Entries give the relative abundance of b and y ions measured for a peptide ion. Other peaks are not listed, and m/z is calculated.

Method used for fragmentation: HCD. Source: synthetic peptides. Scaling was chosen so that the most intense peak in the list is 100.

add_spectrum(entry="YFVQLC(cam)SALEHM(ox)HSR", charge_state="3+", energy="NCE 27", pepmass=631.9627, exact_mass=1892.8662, peaks={
    175.119: (1, "y(1)"),
    262.151: (3, "y(2)"),
    311.139: (54, "b(2)"),
    399.210: (3, "y(3)"),
    410.207: (8, "b(3)"),
    463.219: (1, "y(7)++"),
    498.738: (1, "y(8)++"),
    538.266: (3, "b(4)"),
    542.254: (7, "y(9)++"),
    546.245: (2, "y(4)"),
    622.269: (27, "y(10)++"),
    678.811: (48, "y(11)++"),
    683.304: (6, "y(5)"),
    742.840: (50, "y(12)++"),
    748.339: (2, "b(12)++"),
    792.375: (100, "y(13)++"),
    812.347: (5, "y(6)"),
    865.909: (16, "y(14)++"),
    925.431: (3, "y(7)"),
    996.468: (3, "y(8)"),
    1083.500: (3, "y(9)"),
    1243.531: (3, "y(10)"),
    1356.615: (2, "y(11)")
})

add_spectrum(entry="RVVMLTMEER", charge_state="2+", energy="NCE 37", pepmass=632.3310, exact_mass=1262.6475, peaks={
    175.119: (100, "y(1)"),
    304.162: (92, "y(2)"),
    486.286: (11, "b(4)"),
    599.370: (16, "b(5)"),
    665.292: (12, "y(5)"),
    700.417: (27, "b(6)"),
    778.376: (14, "y(6)"),
    831.458: (22, "b(7)"),
    909.417: (28, "y(7)"),
    960.501: (45, "b(8)"),
    1008.485: (46, "y(8)"),
    1089.543: (22, "b(9)"),
    1107.554: (42, "y(9)")
})

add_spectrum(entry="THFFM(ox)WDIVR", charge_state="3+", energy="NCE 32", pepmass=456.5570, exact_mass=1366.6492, peaks={
    175.119: (38, "y(1)"),
    239.114: (50, "b(2)"),
    274.187: (33, "y(2)"),
    386.182: (64, "b(3)"),
    387.271: (90, "y(3)"),
    502.298: (100, "y(4)"),
    533.251: (62, "b(4)"),
    680.286: (29, "b(5)"),
    688.378: (61, "y(5)"),
    866.365: (1, "b(6)"),
    981.392: (2, "b(7)")
})

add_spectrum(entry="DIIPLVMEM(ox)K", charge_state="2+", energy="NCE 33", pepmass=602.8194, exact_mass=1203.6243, peaks={
    147.113: (3, "y(1)"),
    229.118: (89, "b(2)"),
    294.148: (11, "y(2)"),
    342.202: (7, "b(3)"),
    423.191: (6, "y(3)"),
    432.222: (56, "y(7)++"),
    488.764: (6, "y(8)++"),
    554.231: (20, "y(4)"),
    653.300: (31, "y(5)"),
    766.384: (15, "y(6)"),
    863.437: (100, "y(7)"),
    976.521: (6, "y(8)")
})

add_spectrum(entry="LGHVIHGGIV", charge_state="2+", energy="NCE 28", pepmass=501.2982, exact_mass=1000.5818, peaks={
    118.086: (10, "y(1)"),
    171.113: (6, "b(2)"),
    231.170: (8, "y(2)"),
    308.172: (26, "b(3)"),
    329.195: (5, "b(6)++"),
    345.213: (3, "y(4)"),
    357.706: (22, "b(7)++"),
    386.217: (100, "b(8)++"),
    407.240: (17, "b(4)"),
    416.245: (49, "y(8)++"),
    442.759: (48, "b(9)++"),
    444.756: (25, "y(9)++"),
    482.272: (14, "y(5)"),
    520.324: (10, "b(5)"),
    595.356: (14, "y(6)"),
    657.383: (12, "b(6)"),
    694.425: (20, "y(7)"),
    714.405: (7, "b(7)"),
    771.426: (37, "b(8)"),
    831.484: (4, "y(8)"),
    884.510: (13, "b(9)"),
    888.505: (7, "y(9)")
})

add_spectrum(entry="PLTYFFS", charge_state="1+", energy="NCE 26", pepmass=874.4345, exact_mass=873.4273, peaks={
    211.144: (9, "b(2)"),
    253.118: (6, "y(2)"),
    312.192: (39, "b(3)"),
    400.187: (6, "y(3)"),
    475.255: (48, "b(4)"),
    563.250: (9, "y(4)"),
    622.324: (100, "b(5)"),
    664.298: (10, "y(5)"),
    769.392: (86, "b(6)"),
    777.382: (3, "y(6)")
})

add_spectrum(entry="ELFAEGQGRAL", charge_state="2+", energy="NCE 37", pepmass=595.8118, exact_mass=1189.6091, peaks={
    132.102: (25, "y(1)"),
    203.139: (20, "y(2)"),
    243.134: (45, "b(2)"),
    390.202: (7, "b(3)"),
    416.262: (21, "y(4)"),
    544.320: (11, "y(5)"),
    601.342: (100, "y(6)"),
    730.384: (75, "y(7)"),
    801.421: (92, "y(8)"),
    948.490: (72, "y(9)")
})

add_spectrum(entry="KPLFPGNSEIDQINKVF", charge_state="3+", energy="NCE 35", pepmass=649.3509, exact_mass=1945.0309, peaks={
    166.086: (100, "y(1)"),
    197.128: (7, "y(3)++"),
    226.155: (9, "b(2)"),
    265.155: (10, "y(2)"),
    339.239: (10, "b(3)"),
    377.716: (2, "b(7)++"),
    393.250: (10, "y(3)"),
    421.232: (8, "b(8)++"),
    485.753: (8, "b(9)++"),
    486.307: (53, "b(4)"),
    507.293: (12, "y(4)"),
    542.295: (5, "b(10)++"),
    583.360: (4, "b(5)"),
    599.809: (7, "b(11)++"),
    620.377: (7, "y(5)"),
    640.382: (8, "b(6)"),
    663.838: (7, "b(12)++"),
    720.380: (4, "b(13)++"),
    748.435: (4, "y(6)"),
    754.425: (18, "b(7)"),
    777.402: (3, "b(14)++"),
    863.462: (10, "y(7)"),
    890.983: (11, "b(16)++"),
    970.499: (37, "b(9)"),
    976.546: (4, "y(8)"),
    1083.583: (8, "b(10)"),
    1198.610: (7, "b(11)"),
    1326.669: (7, "b(12)"),
    1439.753: (3, "b(13)"),
    1553.796: (2, "b(14)")
})

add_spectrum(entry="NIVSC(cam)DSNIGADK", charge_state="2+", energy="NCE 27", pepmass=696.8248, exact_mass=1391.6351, peaks={
    147.113: (1, "y(1)"),
    228.134: (84, "b(2)"),
    262.140: (5, "y(2)"),
    327.203: (32, "b(3)"),
    333.177: (3, "y(3)"),
    390.198: (19, "y(4)"),
    414.235: (4, "b(4)"),
    490.211: (7, "y(9)++"),
    503.282: (5, "y(5)"),
    533.727: (5, "y(10)++"),
    574.265: (4, "b(5)"),
    583.261: (10, "y(11)++"),
    617.325: (3, "y(6)"),
    639.803: (1, "y(12)++"),
    704.357: (10, "y(7)"),
    776.324: (3, "b(7)"),
    819.384: (13, "y(8)"),
    890.367: (1, "b(8)"),
    979.415: (20, "y(9)"),
    1003.451: (2, "b(9)"),
    1066.447: (100, "y(10)"),
    1165.515: (88, "y(11)")
})

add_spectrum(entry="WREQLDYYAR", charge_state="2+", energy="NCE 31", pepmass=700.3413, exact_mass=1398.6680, peaks={
    572.283: (100, "y(4)"),
    828.400: (100, "b(6)"),
    928.452: (12, "y(7)"),
    991.463: (25, "b(7)"),
    1057.495: (38, "y(8)"),
    1154.526: (12, "b(8)"),
    1225.564: (12, "b(9)")
})